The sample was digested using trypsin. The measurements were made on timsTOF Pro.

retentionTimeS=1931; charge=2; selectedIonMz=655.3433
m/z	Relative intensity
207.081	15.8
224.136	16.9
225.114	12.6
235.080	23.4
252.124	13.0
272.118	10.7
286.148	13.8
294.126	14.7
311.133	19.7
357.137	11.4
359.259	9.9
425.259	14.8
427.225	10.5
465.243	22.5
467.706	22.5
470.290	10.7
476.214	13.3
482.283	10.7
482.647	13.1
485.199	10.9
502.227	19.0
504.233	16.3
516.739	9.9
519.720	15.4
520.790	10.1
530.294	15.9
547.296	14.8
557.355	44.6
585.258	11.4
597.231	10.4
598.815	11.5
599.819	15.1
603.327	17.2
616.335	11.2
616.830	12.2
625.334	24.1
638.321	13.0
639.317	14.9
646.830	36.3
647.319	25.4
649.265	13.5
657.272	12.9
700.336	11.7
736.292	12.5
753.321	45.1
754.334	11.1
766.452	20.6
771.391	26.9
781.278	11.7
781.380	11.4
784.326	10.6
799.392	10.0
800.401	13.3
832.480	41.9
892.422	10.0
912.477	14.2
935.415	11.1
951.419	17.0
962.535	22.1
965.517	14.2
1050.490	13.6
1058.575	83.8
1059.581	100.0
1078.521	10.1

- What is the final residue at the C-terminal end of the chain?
  K (lysine).

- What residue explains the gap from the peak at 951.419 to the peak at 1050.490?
  Delta = 99.071; match: valine (V) (residue mass 99.068).

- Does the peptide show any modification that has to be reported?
  No, none to report.

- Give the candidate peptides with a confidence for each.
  {"NHPEFQPTVIK": 0.98}

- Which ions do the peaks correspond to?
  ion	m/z
y3	359.26
y5	557.36
y7	832.48
y9	1058.58
b6	753.32
b8	951.42
b8²⁺	476.21
b9	1050.49
y9-H2O²⁺	520.79
b2-NH3	235.08
b6-NH3	736.29
b9-H2O²⁺	516.74
p-NH3²⁺	646.83
y9+i	1059.58

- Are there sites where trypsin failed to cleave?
  None were missed.

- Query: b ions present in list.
  b6, b8 and b9.

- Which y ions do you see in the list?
  y3, y5, y7 and y9.

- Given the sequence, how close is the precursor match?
  Error in ppm: -8.1 (calculated m/z 655.3486).